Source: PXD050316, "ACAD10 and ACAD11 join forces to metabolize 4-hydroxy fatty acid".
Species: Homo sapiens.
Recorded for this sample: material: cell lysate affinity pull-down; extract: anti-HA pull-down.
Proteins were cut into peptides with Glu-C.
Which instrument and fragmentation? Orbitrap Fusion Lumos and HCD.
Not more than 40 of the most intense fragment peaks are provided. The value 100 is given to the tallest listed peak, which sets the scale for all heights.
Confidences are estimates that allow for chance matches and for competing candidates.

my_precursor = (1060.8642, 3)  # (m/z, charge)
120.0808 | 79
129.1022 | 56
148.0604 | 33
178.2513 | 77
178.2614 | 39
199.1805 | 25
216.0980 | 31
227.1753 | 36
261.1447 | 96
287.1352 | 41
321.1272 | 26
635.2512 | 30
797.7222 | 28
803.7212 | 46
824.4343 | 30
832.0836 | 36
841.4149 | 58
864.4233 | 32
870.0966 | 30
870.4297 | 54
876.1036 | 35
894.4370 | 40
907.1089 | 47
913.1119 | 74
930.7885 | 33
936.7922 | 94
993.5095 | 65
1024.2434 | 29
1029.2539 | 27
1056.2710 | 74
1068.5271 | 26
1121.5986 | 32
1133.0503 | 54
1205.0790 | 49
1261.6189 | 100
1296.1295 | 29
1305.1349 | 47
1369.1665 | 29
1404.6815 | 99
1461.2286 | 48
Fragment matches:
148.0604: y1 +E
261.1447: y2 +L
321.1272: b2 +[Acetyl]-MF
894.4370: b8
993.5095: b9 +V
1121.5986: b10 +K
635.2512: b6-H2O
1296.1295: b24-NH3²⁺
287.1352: int SQA
120.0808: imm. F
Shortlist:
* [Acetyl]-MFSSSAKIVKPNGEKPDEFESGISQALLE, probability 60%